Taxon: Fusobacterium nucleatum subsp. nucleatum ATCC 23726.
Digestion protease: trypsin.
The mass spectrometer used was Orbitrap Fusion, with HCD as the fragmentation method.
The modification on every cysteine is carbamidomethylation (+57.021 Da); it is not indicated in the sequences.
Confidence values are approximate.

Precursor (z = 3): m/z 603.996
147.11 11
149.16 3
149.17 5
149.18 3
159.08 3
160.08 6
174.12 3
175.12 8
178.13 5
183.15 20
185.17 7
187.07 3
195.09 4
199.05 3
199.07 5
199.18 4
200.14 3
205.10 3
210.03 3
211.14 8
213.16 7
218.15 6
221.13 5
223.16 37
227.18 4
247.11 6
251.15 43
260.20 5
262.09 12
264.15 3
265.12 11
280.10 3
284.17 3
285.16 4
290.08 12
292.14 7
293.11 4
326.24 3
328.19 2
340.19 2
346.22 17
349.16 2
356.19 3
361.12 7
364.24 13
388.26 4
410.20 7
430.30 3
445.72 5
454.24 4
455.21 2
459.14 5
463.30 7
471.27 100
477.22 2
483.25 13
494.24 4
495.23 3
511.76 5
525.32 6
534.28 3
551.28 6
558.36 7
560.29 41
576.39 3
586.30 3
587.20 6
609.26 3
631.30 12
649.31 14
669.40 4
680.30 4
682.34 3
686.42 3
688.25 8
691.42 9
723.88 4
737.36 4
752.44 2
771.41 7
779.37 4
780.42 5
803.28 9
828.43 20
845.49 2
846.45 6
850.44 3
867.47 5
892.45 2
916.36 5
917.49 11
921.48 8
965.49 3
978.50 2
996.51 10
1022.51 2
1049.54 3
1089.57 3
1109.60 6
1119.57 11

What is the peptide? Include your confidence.
HLIVIDPGHGGKDPGAAR (99%)

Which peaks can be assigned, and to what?
y1 175.12, y5 471.27, y6 586.30, y8 771.41, y9 828.43, y10 965.49, y10++ 483.25, y11 1022.51, y11++ 511.76, y12 1119.57, y12++ 560.29, y15++ 723.88, y16++ 780.42, b2 251.15, b3 364.24, b4 463.30, b5 576.39, b6 691.42, b8 845.49, y5-NH3 454.24, y12-H2O++ 551.28, b3-H2O 346.22, a2 223.16, internal IV-CO 185.17, internal GH 195.09, internal LI-CO 199.18, internal IV 213.16, internal LI 227.18, internal PGH 292.14, internal LIV 326.24, internal VID 328.19, internal PGHG 349.16, internal PGHGGK 534.28

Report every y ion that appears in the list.
y1, y5, y6, y8, y9, y10, y11, y12, y15 and y16.